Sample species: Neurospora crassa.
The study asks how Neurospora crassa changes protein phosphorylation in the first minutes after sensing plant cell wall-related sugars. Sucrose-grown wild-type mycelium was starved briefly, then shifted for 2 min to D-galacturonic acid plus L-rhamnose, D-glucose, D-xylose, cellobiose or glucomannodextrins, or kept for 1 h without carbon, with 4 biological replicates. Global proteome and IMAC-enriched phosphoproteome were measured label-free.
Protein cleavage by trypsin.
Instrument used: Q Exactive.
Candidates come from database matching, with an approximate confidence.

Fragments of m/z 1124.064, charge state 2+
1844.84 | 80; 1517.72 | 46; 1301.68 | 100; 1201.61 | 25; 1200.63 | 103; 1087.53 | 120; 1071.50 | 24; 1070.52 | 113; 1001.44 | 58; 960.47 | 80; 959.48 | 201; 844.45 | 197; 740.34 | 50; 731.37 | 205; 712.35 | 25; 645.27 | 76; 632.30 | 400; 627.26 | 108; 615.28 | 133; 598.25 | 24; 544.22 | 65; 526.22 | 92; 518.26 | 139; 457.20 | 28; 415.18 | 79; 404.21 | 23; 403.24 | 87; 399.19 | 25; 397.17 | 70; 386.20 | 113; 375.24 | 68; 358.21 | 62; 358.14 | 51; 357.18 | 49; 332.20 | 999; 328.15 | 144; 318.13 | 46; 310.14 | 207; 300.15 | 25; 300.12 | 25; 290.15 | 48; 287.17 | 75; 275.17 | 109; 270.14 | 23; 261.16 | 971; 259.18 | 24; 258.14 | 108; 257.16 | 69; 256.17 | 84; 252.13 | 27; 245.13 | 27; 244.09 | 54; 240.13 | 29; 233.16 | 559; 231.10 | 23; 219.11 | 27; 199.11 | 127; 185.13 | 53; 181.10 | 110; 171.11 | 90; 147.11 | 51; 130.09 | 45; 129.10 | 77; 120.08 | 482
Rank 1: FLAAPTESETLQDLVNNEQK
Estimated confidence: 0.99
Modifications: none
Explained intensity: 88%
Bond coverage: 14 of 19
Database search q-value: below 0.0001
Source protein: Glycolipid transfer protein HET-C2 (NCU07947, Q7S937)
Species: Neurospora crassa
Precursor neutral mass: 2246.113 Da
Stretches of unproven order: F1-L2, P5-E9
Peak annotations: imm(F) = 120.08, y1-H2O = 129.10, y1-NH3 = 130.09, y1 = 147.11, internal PT-CO = 171.11, internal PT-H2O = 181.10, internal LA = 185.13, internal PT = 199.11, internal TE = 231.10, a2 = 233.16, internal AAP = 240.13, internal QD = 244.09, internal APT-H2O = 252.13, internal LAA = 256.17, y2-H2O = 257.16, y2-NH3 = 258.14, b2 = 261.16, internal APT = 270.14, y2 = 275.17, internal TES-H2O = 300.12, internal PTE-H2O = 310.14, internal TES = 318.13, internal PTE = 328.15, b3 = 332.20, internal LQD = 357.18, internal NNE = 358.14, a4 = 375.24, y3-H2O = 386.20, internal APTE = 399.19, b4 = 403.24, y3 = 404.21, internal PTES = 415.18, internal VNNE = 457.20, y4 = 518.26, internal PTESE = 544.22, y5-NH3 = 615.28, y5 = 632.30, internal PTESET = 645.27, y6 = 731.37, y7 = 844.45, y8 = 959.48, y9-NH3 = 1070.52, y9 = 1087.53, y10 = 1200.63, y11 = 1301.68